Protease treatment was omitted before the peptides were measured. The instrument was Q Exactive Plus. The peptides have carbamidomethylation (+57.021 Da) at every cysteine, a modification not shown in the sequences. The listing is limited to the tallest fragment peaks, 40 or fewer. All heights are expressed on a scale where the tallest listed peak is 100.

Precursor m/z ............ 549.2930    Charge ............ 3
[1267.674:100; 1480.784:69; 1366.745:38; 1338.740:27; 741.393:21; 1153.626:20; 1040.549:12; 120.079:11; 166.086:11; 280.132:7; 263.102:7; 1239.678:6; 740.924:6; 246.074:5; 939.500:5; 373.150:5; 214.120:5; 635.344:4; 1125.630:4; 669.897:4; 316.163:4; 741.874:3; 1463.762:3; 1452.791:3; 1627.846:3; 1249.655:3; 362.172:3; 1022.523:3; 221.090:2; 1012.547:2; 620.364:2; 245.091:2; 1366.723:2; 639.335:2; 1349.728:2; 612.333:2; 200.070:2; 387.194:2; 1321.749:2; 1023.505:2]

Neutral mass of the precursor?
1644.857 Da, obtained as 3 × (m/z − 1.00728).

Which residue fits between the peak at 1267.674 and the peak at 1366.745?
The gap comes to 99.071. The residue that fits is valine (V), residue mass 99.068.

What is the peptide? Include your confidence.
RTELRPGETLNVNF
ID confidence: very high

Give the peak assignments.
- immonium F, 120.079
- y1, 166.086
- int. NV, 214.120
- y2-17, 263.102
- y2, 280.132
- y3-17, 362.172
- b3, 387.194
- b8, 939.500
- a9, 1012.547
- b9, 1040.549
- a10, 1125.630
- b10, 1153.626
- a11, 1239.678
- b11-18, 1249.655
- b11, 1267.674
- a12, 1338.740
- b12-17, 1349.728
- b12, 1366.745
- a13, 1452.791
- b13-17, 1463.762
- b13, 1480.784

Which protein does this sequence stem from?
Complement C3 (C3, P01024), residues 462 to 475.